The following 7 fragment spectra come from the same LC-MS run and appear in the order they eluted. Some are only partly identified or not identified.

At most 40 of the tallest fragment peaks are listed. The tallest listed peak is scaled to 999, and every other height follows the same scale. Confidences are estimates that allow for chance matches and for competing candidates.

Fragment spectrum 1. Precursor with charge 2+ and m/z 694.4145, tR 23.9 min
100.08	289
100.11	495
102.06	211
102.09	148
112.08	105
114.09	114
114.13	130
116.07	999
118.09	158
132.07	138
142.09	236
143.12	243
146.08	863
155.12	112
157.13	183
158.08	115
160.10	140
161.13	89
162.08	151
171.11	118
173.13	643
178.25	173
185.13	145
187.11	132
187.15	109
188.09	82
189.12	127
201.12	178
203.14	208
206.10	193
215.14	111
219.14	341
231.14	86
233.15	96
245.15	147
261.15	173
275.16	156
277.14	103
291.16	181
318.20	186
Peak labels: none made
Candidate sequences: no confident match

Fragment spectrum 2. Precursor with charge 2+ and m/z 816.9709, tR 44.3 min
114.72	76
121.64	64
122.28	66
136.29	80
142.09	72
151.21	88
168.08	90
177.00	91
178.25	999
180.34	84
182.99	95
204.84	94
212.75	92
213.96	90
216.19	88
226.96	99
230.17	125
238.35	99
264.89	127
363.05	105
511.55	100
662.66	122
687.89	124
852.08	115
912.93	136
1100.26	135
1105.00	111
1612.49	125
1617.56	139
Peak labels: none made
Candidate sequences: none found

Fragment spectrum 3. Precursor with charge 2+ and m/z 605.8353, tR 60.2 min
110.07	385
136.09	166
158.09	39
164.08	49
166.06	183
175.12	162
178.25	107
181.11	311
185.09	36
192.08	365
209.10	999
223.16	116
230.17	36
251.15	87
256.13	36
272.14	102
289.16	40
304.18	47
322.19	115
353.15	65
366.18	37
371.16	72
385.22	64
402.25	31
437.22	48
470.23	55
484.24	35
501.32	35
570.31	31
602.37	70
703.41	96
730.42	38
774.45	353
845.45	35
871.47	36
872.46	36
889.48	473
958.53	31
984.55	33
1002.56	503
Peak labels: none made
Candidate sequences: unassigned

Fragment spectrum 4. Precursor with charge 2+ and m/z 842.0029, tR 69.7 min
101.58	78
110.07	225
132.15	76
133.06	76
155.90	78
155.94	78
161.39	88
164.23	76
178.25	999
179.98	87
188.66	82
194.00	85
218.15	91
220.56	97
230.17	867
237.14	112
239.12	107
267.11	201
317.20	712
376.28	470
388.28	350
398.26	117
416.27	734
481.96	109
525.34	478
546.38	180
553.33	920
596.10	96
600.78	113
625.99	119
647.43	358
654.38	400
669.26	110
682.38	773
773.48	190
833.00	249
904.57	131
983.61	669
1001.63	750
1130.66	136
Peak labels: none made
Candidate sequences: no reliable match

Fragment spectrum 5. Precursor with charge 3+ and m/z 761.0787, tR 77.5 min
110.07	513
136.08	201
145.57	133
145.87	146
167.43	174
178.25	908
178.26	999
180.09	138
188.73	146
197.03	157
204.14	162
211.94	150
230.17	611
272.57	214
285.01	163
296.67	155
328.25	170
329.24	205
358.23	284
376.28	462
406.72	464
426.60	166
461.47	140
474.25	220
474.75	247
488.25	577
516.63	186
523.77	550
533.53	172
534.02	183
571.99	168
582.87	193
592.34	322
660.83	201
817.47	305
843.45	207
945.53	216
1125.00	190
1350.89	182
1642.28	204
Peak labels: 110.07: imm. H, 136.08: imm. Y, 230.17: whole tag, 296.67: b_3++, 358.23: b_1, 376.28: y_1, 406.72: b_5++, 488.25: b_6++, 523.77: b_7++, 592.34: b_3, 817.47: y_5-CH4SO, 945.53: y_6-CH4SO
Candidate sequences:
1. [+229.1629]-QPHYGYALLQTM[+15.9949]QEK[+229.1629]	0.70

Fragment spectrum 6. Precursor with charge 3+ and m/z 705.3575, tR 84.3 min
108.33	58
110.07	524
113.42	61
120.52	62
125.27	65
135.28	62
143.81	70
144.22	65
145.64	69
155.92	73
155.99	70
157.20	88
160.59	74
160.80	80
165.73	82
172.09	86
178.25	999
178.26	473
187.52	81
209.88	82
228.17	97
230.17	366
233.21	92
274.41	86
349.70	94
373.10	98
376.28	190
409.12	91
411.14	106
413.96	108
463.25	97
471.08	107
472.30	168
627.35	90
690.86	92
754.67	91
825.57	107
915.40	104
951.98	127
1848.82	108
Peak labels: none made
Candidate sequences: no reliable match

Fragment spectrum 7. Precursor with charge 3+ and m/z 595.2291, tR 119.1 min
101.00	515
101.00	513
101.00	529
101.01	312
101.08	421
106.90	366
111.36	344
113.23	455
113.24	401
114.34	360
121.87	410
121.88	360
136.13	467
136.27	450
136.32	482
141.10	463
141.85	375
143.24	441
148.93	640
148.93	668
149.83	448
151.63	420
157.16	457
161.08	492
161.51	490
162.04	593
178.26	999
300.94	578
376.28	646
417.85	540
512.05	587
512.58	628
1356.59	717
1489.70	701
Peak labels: none made
Candidate sequences: none found

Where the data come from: This sample is of Desulfitobacterium hafniense DCB-2 origin. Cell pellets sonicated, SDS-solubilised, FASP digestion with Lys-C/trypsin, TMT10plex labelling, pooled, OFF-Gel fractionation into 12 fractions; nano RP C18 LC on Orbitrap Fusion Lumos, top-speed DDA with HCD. The sample: strain: DCB-2; material: cells; extract: OFF-Gel peptide fraction; fraction: 09. The proteins had been digested by trypsin. Instrument and fragmentation method: Orbitrap Fusion Lumos, HCD.